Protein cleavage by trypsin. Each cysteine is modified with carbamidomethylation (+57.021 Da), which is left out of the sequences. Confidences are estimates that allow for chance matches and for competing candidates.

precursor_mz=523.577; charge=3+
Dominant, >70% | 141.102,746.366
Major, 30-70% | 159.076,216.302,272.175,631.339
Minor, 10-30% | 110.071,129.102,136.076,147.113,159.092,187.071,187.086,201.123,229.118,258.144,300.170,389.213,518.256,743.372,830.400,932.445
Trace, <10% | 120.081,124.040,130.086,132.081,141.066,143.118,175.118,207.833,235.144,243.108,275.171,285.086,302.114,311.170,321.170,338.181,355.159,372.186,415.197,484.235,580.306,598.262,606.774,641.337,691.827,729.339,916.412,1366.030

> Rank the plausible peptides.
GEGIMNHSYLEYR
How sure: 99%

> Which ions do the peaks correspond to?
  110.071 immonium H
  136.076 immonium Y
  159.076 a2
  175.118 y1
  187.071 b2
  338.181 y2
  372.186 y5(2+)
  484.235 y7(2+)
  580.306 y4
  598.262 y9-17(2+)
  606.774 y9(2+)
  691.827 y11(2+)
  743.372 y5
  830.400 y6